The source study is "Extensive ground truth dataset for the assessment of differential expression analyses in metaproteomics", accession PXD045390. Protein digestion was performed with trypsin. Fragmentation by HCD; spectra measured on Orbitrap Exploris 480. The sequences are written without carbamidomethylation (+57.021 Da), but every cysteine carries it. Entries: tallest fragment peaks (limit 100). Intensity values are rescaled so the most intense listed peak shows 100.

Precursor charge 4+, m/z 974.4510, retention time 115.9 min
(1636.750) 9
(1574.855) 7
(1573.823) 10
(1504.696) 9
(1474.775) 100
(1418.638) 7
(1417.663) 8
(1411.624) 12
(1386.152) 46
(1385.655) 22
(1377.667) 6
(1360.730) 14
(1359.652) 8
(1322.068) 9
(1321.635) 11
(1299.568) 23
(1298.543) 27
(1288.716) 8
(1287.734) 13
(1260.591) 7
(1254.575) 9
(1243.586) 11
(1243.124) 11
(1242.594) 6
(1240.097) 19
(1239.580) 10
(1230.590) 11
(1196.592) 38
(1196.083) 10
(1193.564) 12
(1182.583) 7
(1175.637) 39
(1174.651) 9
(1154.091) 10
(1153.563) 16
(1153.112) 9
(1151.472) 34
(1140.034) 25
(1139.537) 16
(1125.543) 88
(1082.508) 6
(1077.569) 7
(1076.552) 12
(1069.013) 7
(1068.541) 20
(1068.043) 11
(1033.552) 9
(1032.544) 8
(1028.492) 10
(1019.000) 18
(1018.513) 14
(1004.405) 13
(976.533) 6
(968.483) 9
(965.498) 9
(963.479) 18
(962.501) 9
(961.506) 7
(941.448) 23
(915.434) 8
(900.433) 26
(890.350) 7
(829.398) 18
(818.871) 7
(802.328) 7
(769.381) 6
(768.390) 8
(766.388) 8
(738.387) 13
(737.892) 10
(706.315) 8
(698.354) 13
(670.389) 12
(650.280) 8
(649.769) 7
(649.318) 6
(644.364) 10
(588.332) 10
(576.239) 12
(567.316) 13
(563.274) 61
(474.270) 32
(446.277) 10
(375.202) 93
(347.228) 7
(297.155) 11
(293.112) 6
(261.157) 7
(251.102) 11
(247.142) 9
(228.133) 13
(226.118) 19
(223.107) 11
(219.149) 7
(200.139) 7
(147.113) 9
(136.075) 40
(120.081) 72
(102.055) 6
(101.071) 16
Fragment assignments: imm Q = 101.071; imm E = 102.055; imm F = 120.081; imm Y = 136.075; y(1) = 147.113; internal PQA = 297.155; y(3) = 347.228; y(10)++ = 563.274; y(5) = 567.316; b(11)++ = 576.239; b(12)++ = 649.769; y(6) = 698.354; b(13)++ = 706.315; y(7) = 829.398; b(9) = 890.350; y(8) = 900.433; b(17)++ = 941.448; b(10) = 1004.405; y(9) = 1028.492; b(20)++ = 1082.508; y(10) = 1125.543; b(21)++ = 1139.537; b(21)++ 13C = 1140.034; b(11) = 1151.472; b(22)++ = 1196.083; b(23)-H2O++ = 1230.590; b(23)++ = 1239.580; y(22)++ = 1242.594; y(11) = 1254.575; b(12) = 1298.543; b(25)++ = 1385.655; b(25)++ 13C = 1386.152; b(13) = 1411.624; y(12) = 1417.663; y(13) = 1504.696
Best match: [Gln->pyro-Glu]-QPASVDHGDNFFIVSQRPGQNISYEPQAMMGYTVK - good, 90%
Modified residues: cyclisation to pyroglutamate on the N-terminus; Explained intensity: 44%; Cleavages seen: 19 of 34; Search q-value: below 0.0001; Order not fixed by the main ion series: Q1-D9, V14-R17, P18-Q20, G31-Y32, T33-V34
Probably co-isolated: FVQVPTSLLSQVDSSVGGK [z=2] - b(2) = 247.142; y(3) = 261.157; b(3) = 375.202; b(4) = 474.270; y(7) = 649.318; y(10) = 963.479; y(11) = 1076.552; y(15) = 1474.775